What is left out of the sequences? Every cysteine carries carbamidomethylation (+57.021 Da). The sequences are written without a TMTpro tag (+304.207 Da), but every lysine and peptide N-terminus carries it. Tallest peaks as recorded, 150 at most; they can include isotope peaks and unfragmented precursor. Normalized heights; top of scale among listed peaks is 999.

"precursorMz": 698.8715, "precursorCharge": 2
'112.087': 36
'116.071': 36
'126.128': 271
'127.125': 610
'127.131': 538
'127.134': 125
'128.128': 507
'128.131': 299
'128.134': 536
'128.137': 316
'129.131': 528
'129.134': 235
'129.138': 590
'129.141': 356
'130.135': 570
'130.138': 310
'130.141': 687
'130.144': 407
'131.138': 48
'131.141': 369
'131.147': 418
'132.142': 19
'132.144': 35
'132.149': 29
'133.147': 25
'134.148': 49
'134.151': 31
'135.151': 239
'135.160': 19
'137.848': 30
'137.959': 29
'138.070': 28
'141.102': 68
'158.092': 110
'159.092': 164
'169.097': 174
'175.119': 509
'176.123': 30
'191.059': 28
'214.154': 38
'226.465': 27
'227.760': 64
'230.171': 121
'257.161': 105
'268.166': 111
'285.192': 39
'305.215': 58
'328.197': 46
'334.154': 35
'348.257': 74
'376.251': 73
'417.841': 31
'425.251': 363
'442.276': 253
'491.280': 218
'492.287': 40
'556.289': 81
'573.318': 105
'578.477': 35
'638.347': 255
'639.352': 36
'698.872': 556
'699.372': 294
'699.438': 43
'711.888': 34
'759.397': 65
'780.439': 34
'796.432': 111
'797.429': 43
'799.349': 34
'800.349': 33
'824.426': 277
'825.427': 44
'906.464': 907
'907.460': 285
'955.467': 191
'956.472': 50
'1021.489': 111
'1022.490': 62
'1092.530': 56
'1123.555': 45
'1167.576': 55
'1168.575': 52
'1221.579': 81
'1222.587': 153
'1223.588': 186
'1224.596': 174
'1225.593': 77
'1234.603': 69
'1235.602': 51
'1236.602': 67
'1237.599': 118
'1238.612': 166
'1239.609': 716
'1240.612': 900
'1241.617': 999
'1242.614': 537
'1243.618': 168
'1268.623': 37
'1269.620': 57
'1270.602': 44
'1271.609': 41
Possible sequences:
  ADFWMPAVR | secure, 99%
Modified residues: only the fixed ones
Monoisotopic mass: 1395.7294 Da
Bond coverage: 7 of 8
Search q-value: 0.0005
Species: Homo sapiens
Observed mass: 1395.728 Da
Peak identities:
* 112.087 = imm R-NH3
* 126.128 = reporter
* 127.125 = reporter
* 127.131 = reporter
* 127.134 = reporter
* 128.128 = reporter
* 128.131 = reporter
* 128.134 = reporter
* 128.137 = reporter
* 129.131 = reporter
* 129.134 = reporter
* 129.138 = reporter
* 129.141 = reporter
* 130.135 = reporter
* 130.138 = reporter
* 130.141 = reporter
* 130.144 = reporter
* 131.138 = reporter
* 131.141 = reporter
* 131.147 = reporter
* 132.142 = reporter
* 132.144 = reporter
* 132.149 = reporter
* 133.147 = reporter
* 134.148 = reporter
* 134.151 = reporter
* 135.151 = reporter
* 135.160 = reporter
* 141.102 = internal PA-CO
* 158.092 = y1-NH3
* 159.092 = imm W
* 169.097 = internal PA
* 175.119 = y1
* 176.123 = y1 isotope
* 257.161 = y2-NH3
* 268.166 = internal PAV
* 305.215 = tag ion
* 328.197 = y3-NH3
* 334.154 = internal FW
* 348.257 = a1
* 376.251 = b1
* 425.251 = y4-NH3
* 442.276 = y4
* 491.280 = b2
* 492.287 = b2 isotope
* 556.289 = y5-NH3
* 573.318 = y5
* 638.347 = b3
* 639.352 = b3 isotope
* 698.872 = parent++
* 699.372 = parent++ isotope
* 759.397 = y6
* 796.432 = a4
* 797.429 = a4 isotope
* 824.426 = b4
* 825.427 = b4 isotope
* 906.464 = y7
* 907.460 = y7 isotope
* 955.467 = b5
* 956.472 = b5 isotope
* 1021.489 = y8
* 1022.490 = y8 isotope
* 1123.555 = b7

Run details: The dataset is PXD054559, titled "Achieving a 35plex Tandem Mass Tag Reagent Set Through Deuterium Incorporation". The biological material was derived from Homo sapiens. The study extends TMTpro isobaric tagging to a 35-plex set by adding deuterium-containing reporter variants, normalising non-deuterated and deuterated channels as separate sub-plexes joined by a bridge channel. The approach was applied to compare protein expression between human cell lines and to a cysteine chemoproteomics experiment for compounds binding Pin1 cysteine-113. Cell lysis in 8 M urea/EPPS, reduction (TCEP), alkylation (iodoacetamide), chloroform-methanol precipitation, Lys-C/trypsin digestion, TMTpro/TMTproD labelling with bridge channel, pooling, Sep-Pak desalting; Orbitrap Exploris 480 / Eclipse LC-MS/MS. The proteins were cleaved with trypsin. MS/MS fragmentation: HCD.